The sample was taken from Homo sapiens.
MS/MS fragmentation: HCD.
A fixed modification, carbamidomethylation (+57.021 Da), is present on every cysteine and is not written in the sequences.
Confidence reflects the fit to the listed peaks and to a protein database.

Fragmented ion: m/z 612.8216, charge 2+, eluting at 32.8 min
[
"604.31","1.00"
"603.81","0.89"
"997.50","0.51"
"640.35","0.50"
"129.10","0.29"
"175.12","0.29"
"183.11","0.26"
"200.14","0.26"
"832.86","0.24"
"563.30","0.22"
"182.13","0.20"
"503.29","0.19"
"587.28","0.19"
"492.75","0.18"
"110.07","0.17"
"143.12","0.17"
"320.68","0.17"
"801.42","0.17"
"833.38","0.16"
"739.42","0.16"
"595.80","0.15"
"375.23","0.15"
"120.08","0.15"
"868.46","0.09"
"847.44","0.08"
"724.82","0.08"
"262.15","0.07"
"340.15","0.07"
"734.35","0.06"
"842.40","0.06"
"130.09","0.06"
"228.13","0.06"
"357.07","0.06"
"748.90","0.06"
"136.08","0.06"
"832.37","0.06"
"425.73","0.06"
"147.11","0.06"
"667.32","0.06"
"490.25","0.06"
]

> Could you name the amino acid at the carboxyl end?
Arginine, written R.

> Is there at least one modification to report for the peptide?
Negative.

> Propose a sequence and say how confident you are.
{"QVEEVHQLSR": 0.99}

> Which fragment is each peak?
p-NH3++ 604.31
p-H2O++ 603.81
y8+ 997.50
y5+ 640.35
y1+ 175.12
a2+ 200.14
y4+ 503.29
imm(H) 110.07
y5++ 320.68
b7-NH3+ 833.38
y6+ 739.42
y3+ 375.23
y7+ 868.46
y2+ 262.15
b3-NH3+ 340.15
b2+ 228.13
y7-H2O++ 425.73
y8-H2O++ 490.25

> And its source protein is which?
Diablo IAP-binding mitochondrial protein (DIABLO, Q9NR28), residues 193 to 202.